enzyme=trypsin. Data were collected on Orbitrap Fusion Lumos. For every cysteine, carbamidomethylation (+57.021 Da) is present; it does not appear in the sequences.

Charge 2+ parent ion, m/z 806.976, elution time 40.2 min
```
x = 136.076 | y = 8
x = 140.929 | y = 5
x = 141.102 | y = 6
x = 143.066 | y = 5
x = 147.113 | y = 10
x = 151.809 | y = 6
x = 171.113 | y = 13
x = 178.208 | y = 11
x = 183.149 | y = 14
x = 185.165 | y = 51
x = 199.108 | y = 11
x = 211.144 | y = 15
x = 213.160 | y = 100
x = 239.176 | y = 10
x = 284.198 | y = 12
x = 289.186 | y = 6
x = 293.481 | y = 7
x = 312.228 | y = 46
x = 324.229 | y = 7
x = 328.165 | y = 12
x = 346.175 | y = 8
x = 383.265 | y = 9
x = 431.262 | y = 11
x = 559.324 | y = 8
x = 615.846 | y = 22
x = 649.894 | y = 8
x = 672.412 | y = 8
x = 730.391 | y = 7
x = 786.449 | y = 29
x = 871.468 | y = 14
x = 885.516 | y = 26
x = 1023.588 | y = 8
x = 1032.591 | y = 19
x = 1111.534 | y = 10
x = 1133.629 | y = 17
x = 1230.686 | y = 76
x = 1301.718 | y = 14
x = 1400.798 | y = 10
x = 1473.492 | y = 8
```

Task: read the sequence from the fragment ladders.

Since the precursor at m/z 806.976 has charge 2+, its neutral mass is 1611.937 Da.

y series, reading in from the C-terminus, initial value water plus a proton (19.018):
y1 147.113: +128.095 = K
y3 289.186: +142.073 = a mass that would fit A + A
y5 431.262: +142.076 = a mass that would fit A + A
y6 559.324: +128.062 = Q
y7 672.412: +113.088 = L/I
y8 786.449: +114.037 = N
y9 885.516: +99.067 = V
y10 1032.591: +147.075 = F
y11 1133.629: +101.038 = T
y12 1230.686: +97.057 = P
y13 1301.718: +71.032 = A
y14 1400.798: +99.080 = V
Final y -> MH+: 212.15 = possibly L/I + V (order not shown)

b ions read from the N-terminal end; the starting point is a proton (1.007):
b2 213.160: +212.153 = possibly L/I + V (order not shown)
b3 312.228: +99.068 = V
b4 383.265: +71.037 = A

That gives <gap 212.153>VAPTFVNLQ<gap 142.076><gap 142.073>K; these steps do not settle the rest. I and L are not distinguished.

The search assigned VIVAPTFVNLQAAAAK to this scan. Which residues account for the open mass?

212.153 = VI (calculated 212.152)
142.076 = AA (calculated 142.074)
142.073 = AA (calculated 142.074)
The whole peptide comes to 1611.935 Da, against 1611.937 measured.

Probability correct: 99%
Fragment annotation:
  147.113 y(1)
  289.186 y(3)
  431.262 y(5)
  559.324 y(6)
  672.412 y(7)
  786.449 y(8)
  885.516 y(9)
  1032.591 y(10)
  1133.629 y(11)
  1230.686 y(12)
  615.846 y(12)^2
  1301.718 y(13)
  1400.798 y(14)
  213.160 b(2)
  312.228 b(3)
  383.265 b(4)
  185.165 a(2)
  171.113 internal VA
  199.108 internal PT
  284.198 internal IVA
  328.165 internal PTF-H2O
  346.175 internal PTF